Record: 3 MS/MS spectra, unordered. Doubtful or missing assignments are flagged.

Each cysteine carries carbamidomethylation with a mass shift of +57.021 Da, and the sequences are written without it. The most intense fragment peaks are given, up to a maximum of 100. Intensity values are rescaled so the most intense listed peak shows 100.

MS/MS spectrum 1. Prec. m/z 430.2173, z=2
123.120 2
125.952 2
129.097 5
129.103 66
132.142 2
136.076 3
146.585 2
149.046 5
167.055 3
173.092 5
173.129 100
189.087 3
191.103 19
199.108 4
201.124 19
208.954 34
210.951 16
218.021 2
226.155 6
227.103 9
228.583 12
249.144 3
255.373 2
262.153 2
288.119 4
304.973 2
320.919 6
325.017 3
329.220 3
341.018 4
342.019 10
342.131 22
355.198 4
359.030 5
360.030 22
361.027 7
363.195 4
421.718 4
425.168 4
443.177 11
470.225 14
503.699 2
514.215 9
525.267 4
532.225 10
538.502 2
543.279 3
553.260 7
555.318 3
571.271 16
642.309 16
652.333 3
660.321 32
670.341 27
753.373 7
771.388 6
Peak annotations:
ion	m/z
b2	226.16
b4-NH3²⁺	227.10
b3	355.20
precursor-NH3²⁺	421.72
b4	470.23
a5	543.28
b5-H2O	553.26
b5	571.27
Candidate sequences:
  KPEDTNR: 90%
Precursor mass error: +0.6 ppm
From protein: Scaffold protein ILK (ILK, Q13418)
Location: 364-370

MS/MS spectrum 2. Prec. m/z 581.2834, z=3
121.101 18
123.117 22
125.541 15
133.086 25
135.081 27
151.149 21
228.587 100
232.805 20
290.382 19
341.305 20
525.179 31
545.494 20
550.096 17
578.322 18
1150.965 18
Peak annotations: no assignments
Candidate sequences: no reliable match

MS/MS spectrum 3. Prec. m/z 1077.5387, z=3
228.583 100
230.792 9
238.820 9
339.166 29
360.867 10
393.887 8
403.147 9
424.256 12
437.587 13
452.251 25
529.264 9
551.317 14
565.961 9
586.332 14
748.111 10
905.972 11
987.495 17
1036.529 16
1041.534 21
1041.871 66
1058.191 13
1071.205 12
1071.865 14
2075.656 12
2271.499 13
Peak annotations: no assignments
Candidate sequences: no reliable match

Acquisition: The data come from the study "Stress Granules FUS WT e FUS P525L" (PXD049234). Sample: Homo sapiens. Digested with trypsin. Which instrument and fragmentation? Orbitrap Exploris 480 and HCD.